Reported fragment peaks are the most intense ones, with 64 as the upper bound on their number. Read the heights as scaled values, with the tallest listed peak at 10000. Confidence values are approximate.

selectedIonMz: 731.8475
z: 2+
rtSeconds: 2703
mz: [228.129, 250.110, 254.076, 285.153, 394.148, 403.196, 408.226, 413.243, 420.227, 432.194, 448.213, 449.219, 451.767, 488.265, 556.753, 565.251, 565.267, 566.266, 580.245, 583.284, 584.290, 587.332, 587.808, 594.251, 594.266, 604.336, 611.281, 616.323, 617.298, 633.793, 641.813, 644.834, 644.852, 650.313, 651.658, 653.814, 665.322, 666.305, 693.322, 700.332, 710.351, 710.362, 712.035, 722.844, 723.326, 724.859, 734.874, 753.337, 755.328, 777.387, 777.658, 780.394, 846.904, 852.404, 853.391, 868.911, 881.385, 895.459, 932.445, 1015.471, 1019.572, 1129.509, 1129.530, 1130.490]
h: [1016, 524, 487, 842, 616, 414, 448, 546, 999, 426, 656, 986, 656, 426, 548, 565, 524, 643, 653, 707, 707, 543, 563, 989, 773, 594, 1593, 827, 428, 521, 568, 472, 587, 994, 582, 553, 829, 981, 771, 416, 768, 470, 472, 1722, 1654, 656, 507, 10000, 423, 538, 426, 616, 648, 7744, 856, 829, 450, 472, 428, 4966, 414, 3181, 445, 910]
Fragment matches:
  285.15 int. GLN
  420.23 a4
  448.21 b4
  488.27 y4-H2O
  556.75 y9-NH3++
  565.25 y9++
  583.28 a5
  594.25 b5-NH3
  611.28 b5
  650.31 y11++
  666.31 y5
  693.32 b6-NH3
  710.35 b6
  722.84 precursor-H2O++
  723.33 precursor-NH3++
  753.34 y6
  852.40 y7
  1015.47 y8
  1129.51 y9
Plausible peptides:
#1 YGLNYVSC[+57.0215]SPFR (prob. 99%)
Formula: C66H95N17O19S; Monoisotopic mass: 1461.6711 Da; Share of listed intensity explained: 60%; Bonds covered: 6 of 11; From protein: pyruvate, phosphate dikinase (NEF87_001511, A0ABY6HRP1); Position in protein: 863-874; Species: Candidatus Lokiarchaeum

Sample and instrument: The sample under study is from Candidatus Lokiarchaeum ossiferum. Digestion of the proteins employed trypsin. Note that the instrument was timsTOF HT.